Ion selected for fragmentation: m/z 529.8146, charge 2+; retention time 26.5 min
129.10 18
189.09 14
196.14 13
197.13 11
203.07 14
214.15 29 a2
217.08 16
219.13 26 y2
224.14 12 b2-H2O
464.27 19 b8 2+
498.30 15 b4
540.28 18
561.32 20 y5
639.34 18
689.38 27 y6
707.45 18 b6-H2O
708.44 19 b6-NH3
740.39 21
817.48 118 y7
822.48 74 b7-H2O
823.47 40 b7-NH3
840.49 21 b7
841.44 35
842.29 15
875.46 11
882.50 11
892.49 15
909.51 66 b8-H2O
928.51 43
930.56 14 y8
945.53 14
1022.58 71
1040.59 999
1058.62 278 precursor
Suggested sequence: QIKQKVDSL
Posterior probability: 0.99
Error: +1.4 ppm | Bonds covered: 6 of 8 | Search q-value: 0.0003
Probably mixed in: SETTVTRTY (2+), giving 217.08: b2 | 540.28: y4 | 639.34: y5 | 740.39: y6 | 841.44: y7

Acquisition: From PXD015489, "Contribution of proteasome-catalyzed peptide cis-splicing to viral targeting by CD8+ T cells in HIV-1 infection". Sample species: Homo sapiens. Sample details: strain: C8166; material: T cell line cells; treatment: HIV-1 IIIB infection; extract: HLA class I-bound peptides (W6/32 immunoprecipitation). Proteolytic digestion was not part of the sample preparation. The mass spectrometer was Orbitrap Fusion Lumos.